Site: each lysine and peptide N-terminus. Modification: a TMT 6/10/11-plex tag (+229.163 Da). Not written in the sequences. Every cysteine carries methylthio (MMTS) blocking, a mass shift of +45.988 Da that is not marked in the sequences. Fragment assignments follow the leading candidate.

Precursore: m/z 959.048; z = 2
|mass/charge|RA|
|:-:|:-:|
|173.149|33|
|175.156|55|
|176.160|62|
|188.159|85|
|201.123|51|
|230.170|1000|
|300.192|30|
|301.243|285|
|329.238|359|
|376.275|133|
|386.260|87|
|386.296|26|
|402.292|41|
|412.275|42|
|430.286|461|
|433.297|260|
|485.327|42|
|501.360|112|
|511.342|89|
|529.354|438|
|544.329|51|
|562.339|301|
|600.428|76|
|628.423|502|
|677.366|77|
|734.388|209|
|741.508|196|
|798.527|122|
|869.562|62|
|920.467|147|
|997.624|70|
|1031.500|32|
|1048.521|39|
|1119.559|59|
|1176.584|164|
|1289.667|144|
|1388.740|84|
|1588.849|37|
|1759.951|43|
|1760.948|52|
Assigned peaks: [(376.275, "y1"), (433.297, "y2"), (430.286, "b2"), (529.354, "b3"), (628.423, "b4"), (412.275, "b2-H2O"), (511.342, "b3-H2O"), (402.292, "a2"), (501.360, "a3"), (600.428, "a4"), (230.170, "intact tag")]
Shortlist:
- TVVVAAHCVTDLGK [0.75]
- VTVVAAHCVTDLGK [0.15]
The peaks leave doubt about the order of one residue pair.
Observed mass: 1916.081 Da

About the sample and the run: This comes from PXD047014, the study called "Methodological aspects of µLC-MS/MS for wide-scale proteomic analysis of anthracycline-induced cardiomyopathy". The sample comes from Oryctolagus cuniculus. The study tests whether microflow LC-MS/MS can replace nanoflow LC-MS/MS for deep TMT-based proteomics, applied to rabbit left ventricular myocardium from severe daunorubicin-induced cardiomyopathy. Three daunorubicin-treated and three saline control rabbits were TMT-labelled, pooled, and analysed after 1D or 2D (high-pH fractionation) separation. The protease here was trypsin. Instrument: Q Exactive (fragmentation by HCD).